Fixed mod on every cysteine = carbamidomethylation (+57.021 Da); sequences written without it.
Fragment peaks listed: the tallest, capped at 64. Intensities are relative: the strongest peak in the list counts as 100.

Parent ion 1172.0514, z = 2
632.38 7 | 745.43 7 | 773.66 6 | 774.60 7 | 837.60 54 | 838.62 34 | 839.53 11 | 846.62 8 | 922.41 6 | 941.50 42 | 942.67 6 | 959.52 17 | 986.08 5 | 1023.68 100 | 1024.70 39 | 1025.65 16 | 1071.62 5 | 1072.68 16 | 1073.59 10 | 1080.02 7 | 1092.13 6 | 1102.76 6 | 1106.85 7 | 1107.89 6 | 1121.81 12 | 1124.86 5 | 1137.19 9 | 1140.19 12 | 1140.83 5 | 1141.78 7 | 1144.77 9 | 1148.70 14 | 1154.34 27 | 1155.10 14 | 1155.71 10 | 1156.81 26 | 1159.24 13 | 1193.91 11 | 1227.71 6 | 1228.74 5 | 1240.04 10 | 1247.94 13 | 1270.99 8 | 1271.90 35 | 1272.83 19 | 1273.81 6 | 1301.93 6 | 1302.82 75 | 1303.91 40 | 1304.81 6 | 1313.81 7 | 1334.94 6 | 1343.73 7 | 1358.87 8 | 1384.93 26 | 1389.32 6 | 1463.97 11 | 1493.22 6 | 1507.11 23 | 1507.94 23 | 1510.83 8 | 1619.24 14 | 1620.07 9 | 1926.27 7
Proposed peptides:
1) (ac)-ASSDQDVTLLTFWPSPFSM(ox)R (highly likely, 90%)
Theoretical neutral mass: 2342.0889 Da; Precursor error: -0.3 ppm; Matched intensity: 61%; Cleavages seen: 6 of 19; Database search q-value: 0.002; Protein match: glutathione transferase (SELMODRAFT_181710, D8SQ14)
Assigned peaks: b7 at 745.43; y7 at 837.60; y7 iso1 at 838.62; b8 at 846.62; b9-H2O at 941.50; b9 at 959.52; y8 at 1023.68; y8 iso1 at 1024.70; b10 at 1072.68; b10 iso1 at 1073.59; y19-H2O²⁺ at 1106.85; b11-H2O at 1155.71; b11-NH3 at 1156.81; y10 at 1271.90; y10 iso1 at 1272.83; b12-H2O at 1302.82; b12-H2O iso1 at 1303.91; y11 at 1384.93; b13 at 1507.11; b13 iso1 at 1507.94

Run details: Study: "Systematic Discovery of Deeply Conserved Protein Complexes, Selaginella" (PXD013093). Sample from Selaginella moellendorffii. Conditions of this sample: run type: fraction series; material: green tissue; extract: native protein extract, size exclusion chromatography; fraction: SEC fraction 30. The peptides come from proteins digested with trypsin. MS/MS acquired on Orbitrap Fusion Lumos. MS2 resolution: low (0.5 m/z tolerance).